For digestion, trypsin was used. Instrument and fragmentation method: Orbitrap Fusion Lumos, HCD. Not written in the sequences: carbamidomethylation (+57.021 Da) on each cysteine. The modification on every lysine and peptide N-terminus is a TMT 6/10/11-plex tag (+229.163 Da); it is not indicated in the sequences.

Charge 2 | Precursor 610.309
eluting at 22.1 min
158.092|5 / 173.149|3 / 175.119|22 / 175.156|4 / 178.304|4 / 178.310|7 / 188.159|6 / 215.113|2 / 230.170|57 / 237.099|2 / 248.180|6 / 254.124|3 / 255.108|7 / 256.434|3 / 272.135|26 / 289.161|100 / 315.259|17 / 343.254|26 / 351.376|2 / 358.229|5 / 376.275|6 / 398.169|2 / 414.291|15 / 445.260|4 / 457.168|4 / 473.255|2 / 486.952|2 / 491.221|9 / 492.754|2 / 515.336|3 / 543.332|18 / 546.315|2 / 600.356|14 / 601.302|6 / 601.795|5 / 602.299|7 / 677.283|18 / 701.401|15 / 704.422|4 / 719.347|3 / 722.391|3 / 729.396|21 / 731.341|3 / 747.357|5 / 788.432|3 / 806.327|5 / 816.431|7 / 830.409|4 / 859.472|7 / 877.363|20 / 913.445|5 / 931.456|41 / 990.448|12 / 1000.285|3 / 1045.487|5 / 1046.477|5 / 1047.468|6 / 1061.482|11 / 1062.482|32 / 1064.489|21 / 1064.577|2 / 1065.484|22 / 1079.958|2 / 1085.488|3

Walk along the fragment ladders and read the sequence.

With a charge of 2+, the precursor at m/z 610.309 amounts to 1218.603 Da as a neutral molecule.

y ions, from the C-terminus, starting at water plus a proton (19.018):
y1 175.119: +156.101 = R
y2 289.161: +114.042 = N
y4 491.221: +202.060 = a mass that would fit A + M, or D + S
y ion 677.283: +186.062 = a mass that would fit W, or A + D, or E + G
y ion 806.327: +129.044 = E
y ion 877.363: +71.036 = A
From the last y ion to the whole peptide (MH+): 342.25 = L/I with the terminal +229.16

Take a proton (1.007) as the start and read the b series from the N-terminus:
b1 343.254: +342.247 = L/I with the terminal +229.16
b2 414.291: +71.037 = A
b3 543.332: +129.041 = E
b4 600.356: +57.024 = G
b5 729.396: +129.040 = E
b6 816.431: +87.035 = S
b7 931.456: +115.025 = D
Step from the final b ion to the whole peptide (MH+ - H2O): 270.14 = a mass that would fit N + R

The matched peptide reads LAEGESDNR and has a calculated mass of 1218.604 Da. The masses do not tell L from I, so that choice is not read from the ladders.

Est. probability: 99%
Labelled peaks:
  158.092 y1-NH3
  175.119 y1
  230.170 intact tag
  272.135 y2-NH3
  289.161 y2
  315.259 a1
  343.254 b1
  414.291 b2
  491.221 y4
  515.336 a3
  543.332 b3
  600.356 b4
  601.302 p-H2O²⁺
  601.795 p-NH3²⁺
  677.283 y6
  701.401 a5
  729.396 b5
  788.432 a6
  806.327 y7
  816.431 b6
  877.363 y8
  913.445 b7-H2O
  931.456 b7